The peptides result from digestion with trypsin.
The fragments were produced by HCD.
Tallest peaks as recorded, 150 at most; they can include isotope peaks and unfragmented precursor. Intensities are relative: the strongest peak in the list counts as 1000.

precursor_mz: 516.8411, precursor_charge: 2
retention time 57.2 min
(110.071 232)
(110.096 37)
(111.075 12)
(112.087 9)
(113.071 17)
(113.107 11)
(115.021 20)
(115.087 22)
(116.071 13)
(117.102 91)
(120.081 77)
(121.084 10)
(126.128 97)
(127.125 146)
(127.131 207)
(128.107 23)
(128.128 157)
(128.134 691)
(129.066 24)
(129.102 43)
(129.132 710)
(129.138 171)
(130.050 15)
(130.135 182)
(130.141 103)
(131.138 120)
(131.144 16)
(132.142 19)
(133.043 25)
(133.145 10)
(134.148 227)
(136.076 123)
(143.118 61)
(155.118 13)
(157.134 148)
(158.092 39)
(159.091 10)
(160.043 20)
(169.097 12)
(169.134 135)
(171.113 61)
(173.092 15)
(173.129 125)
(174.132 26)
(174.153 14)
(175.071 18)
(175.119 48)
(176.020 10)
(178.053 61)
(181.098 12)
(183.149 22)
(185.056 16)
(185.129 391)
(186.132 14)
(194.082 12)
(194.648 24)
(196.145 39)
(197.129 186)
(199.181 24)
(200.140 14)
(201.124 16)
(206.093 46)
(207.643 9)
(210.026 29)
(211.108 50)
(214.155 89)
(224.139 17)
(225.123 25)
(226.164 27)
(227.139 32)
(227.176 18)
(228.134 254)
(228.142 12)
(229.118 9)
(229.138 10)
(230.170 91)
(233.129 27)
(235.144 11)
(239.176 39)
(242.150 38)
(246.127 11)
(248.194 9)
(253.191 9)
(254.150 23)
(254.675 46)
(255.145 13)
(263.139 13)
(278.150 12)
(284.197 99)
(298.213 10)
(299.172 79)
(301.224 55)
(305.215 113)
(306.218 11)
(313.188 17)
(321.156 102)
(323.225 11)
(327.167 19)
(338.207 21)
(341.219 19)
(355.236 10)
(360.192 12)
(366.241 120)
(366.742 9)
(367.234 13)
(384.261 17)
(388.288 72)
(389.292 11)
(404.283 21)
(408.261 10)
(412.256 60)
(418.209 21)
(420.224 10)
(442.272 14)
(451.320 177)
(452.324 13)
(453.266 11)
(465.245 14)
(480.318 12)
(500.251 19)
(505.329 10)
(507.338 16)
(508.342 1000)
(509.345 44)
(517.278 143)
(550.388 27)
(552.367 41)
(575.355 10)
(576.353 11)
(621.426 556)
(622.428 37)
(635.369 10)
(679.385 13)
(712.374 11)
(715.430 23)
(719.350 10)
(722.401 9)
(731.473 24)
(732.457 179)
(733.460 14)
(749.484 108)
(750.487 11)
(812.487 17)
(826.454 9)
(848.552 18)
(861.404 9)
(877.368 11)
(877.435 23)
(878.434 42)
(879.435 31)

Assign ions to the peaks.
[(126.128, "reporter"), (127.125, "reporter"), (127.131, "reporter"), (128.128, "reporter"), (128.134, "reporter"), (129.132, "reporter"), (129.138, "reporter"), (130.135, "reporter"), (130.141, "reporter"), (131.138, "reporter"), (131.144, "reporter"), (132.142, "reporter"), (133.145, "reporter"), (134.148, "reporter"), (143.118, "int AV-CO"), (157.134, "a2"), (171.113, "int AV"), (185.129, "b2"), (186.132, "b2+i"), (200.140, "int VQ-CO"), (214.155, "int QI-CO"), (228.134, "int VQ"), (229.138, "int VQ+i"), (242.150, "int QI"), (284.197, "b3"), (299.172, "int AVQ"), (305.215, "whole tag"), (306.218, "whole tag+i"), (341.219, "int VQI"), (384.261, "a4"), (412.256, "b4"), (451.320, "y1"), (452.324, "y1+i"), (508.342, "y2"), (509.345, "y2+i"), (621.426, "y3"), (622.428, "y3+i"), (731.473, "y4-H2O"), (732.457, "y4-NH3"), (733.460, "y4-NH3+i"), (749.484, "y4"), (750.487, "y4+i"), (848.552, "y5")]

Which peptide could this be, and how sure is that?
LAVQIGK(tmtpro)
Chance of being right: 95%

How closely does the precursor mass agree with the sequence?
Error +1.2 ppm vs. calculated m/z 516.8405.